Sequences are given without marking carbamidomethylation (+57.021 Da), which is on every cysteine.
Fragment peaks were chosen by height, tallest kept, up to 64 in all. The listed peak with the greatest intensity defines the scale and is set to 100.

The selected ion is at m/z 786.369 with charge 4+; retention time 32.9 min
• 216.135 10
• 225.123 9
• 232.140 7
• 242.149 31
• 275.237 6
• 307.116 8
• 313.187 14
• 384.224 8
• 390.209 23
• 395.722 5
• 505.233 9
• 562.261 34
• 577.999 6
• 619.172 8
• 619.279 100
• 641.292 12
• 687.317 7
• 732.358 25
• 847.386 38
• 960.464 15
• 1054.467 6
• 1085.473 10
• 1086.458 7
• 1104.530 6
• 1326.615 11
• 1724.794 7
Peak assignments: {"y2": 232.14, "y4": 390.21, "y5": 505.23, "y6": 562.26, "y7": 619.28, "y8": 732.36, "y9": 847.39, "y10": 960.46, "y12": 1104.53, "b2": 242.15, "b3": 313.19, "b4": 384.22, "b13": 1326.62, "b2-NH3": 225.12}
Best hit: LQAALDDEEAGGRPAM[+15.9949]EPGNGSLDLGGDSAGR (90%)
Mods: oxidation on M16
Monoisotopic mass: 3141.4269 Da
Intensity explained: 78%
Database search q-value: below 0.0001
Taxon: Homo sapiens

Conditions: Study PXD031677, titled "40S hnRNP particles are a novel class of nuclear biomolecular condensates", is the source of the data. Sample from Homo sapiens. For digestion, trypsin was used.